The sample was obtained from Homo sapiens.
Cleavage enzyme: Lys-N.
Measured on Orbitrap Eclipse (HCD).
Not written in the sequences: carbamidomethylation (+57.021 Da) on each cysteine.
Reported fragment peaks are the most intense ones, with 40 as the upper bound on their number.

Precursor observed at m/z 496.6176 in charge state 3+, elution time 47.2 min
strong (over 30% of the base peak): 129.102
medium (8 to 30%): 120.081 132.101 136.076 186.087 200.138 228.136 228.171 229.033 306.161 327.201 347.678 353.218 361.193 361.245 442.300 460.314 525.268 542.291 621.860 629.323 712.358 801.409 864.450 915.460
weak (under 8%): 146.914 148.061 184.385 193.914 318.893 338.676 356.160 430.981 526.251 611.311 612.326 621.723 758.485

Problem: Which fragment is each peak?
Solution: 132.10 y1 +I, 361.25 y3 +KT, 460.31 y4 +V, 758.49 y7 +ANL, 542.29 b5, 629.32 b6 +S, 801.41 b8 +TA, 915.46 b9 +N, 442.30 y4-H2O, 525.27 b5-NH3, 611.31 b6-H2O, 306.16 b6-H2O++, 712.36 b7-H2O, 327.20 internal NLV

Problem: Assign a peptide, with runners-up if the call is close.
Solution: KEVANSTANLVKTI (secure)